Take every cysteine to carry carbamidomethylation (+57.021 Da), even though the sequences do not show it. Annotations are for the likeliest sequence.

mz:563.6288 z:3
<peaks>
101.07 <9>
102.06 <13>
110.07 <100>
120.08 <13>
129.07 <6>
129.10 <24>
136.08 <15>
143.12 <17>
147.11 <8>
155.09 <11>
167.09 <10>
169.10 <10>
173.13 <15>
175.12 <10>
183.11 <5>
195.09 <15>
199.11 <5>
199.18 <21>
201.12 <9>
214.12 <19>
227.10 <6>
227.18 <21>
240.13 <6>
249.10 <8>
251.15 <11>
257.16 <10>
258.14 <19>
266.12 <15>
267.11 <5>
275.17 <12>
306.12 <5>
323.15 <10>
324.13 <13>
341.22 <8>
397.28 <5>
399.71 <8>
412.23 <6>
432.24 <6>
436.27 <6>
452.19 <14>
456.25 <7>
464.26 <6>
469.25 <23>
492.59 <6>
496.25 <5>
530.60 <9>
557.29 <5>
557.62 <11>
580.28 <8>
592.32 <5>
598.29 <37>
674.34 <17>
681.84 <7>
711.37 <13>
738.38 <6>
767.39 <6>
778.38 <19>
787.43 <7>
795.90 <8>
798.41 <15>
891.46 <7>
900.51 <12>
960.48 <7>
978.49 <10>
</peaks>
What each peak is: y1 +K (147.11), y2 +Q (275.17), y3 +H (412.23), y4 +G (469.25), y5 +E (598.29), y6 +I (711.37), y7 +S (798.41), y7++ (399.71), y8++ +L (456.25), y12++ (681.84), y13++ +L (738.38), y13+++ (492.59), y14+++ +N (530.60), b2 +VN (214.12), b4 +LH (464.26), b5 +Q (592.32), b7 +GE (778.38), b8 +L (891.46), b9 +S (978.49), y1-H2O (129.10), y2-H2O (257.16), y2-NH3 (258.14), y5-H2O (580.28), b9-H2O (960.48), a4 (436.27), prec-H2O+++ (557.62), internal GH-CO (167.09), internal LS-CO (173.13), internal LS-H2O (183.11), internal GH (195.09), internal LS (201.12), internal LH (251.15), internal HQ (266.12), internal EGH-H2O (306.12), internal HQG (323.15), internal EGH (324.13), internal HQGE (452.19), Q immonium (101.07), E immonium (102.06), H immonium (110.07)
Interpretation: VNLHQGELSIEGHQK (very high, 99%)
Formula: C72H117N23O24
Calculated monoisotopic mass: 1687.8642 Da
Mass error: +0.2 ppm
Share of listed intensity explained: 71%
Protein match: Bm8691 (Bm8691, A0A1P6CGT9)
Position in protein: 97-111
Order not fixed by the main ion series: G6-E7

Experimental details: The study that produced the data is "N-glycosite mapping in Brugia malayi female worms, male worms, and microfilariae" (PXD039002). The biological material was derived from Brugia malayi. Conditions of this sample: material: whole worms; time: adult male; treatment: PNGase F deglycosylation in 18O water; extract: total tryptic peptides (no enrichment). Proteolysis: trypsin. The spectra were recorded on Q Exactive.